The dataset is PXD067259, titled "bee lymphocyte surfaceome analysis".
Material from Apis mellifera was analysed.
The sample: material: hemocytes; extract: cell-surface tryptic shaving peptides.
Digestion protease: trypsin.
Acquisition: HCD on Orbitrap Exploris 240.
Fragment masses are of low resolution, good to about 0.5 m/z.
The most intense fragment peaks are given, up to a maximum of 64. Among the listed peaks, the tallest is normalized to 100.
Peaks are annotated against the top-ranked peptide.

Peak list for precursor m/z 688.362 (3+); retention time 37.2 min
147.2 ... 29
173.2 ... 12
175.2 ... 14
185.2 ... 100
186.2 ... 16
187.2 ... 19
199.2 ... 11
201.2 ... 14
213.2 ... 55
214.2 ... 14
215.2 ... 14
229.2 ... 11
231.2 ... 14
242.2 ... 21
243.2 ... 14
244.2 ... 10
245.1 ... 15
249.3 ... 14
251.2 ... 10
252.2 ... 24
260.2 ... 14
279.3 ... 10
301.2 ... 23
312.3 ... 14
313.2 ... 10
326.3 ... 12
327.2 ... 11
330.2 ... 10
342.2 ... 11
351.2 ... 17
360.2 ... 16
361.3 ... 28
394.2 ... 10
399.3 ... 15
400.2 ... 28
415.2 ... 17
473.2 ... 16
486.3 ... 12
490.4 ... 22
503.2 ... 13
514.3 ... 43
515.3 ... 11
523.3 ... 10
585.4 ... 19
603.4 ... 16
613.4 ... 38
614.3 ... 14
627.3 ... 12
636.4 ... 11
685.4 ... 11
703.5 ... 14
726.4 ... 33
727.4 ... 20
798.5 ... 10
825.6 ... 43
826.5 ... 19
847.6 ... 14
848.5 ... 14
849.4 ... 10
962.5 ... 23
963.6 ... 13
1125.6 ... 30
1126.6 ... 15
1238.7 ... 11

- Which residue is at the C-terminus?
  K = lysine.

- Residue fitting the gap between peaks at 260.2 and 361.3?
  The gap amounts to 101.1; the matching residue is threonine (T) at residue mass 101.0.

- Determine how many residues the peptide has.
  Peptide length = 17 residues.

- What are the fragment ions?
  147.2	y1 +K
260.2	y2 +I
361.3	y3 +T
490.4	y4 +E
603.4	y5 +I
847.6	y7 +DE
962.5	y8 +D
1125.6	y9 +Y
1238.7	y10 +I
213.2	b2 +IV
312.3	b3 +V
825.6	b7
242.2	y2-H2O
585.4	y5-H2O
185.2	a2
726.4	b6 or y12^2
826.5	b7 iso1
963.6	y8 iso1
1126.6	y9 iso1

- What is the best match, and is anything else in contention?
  {"IVVYHNVIYDDEIETIK": 0.99}

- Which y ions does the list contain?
  y1, y2, y3, y4, y5, y7, y8, y9 and y10.

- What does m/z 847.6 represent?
  For m/z 847.6, the assignment is y7: the last 7 residues (DEIETIK), charge 1+.

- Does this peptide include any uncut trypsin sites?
  Missed cleavages: none.

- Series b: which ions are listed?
  b2, b3 and b7.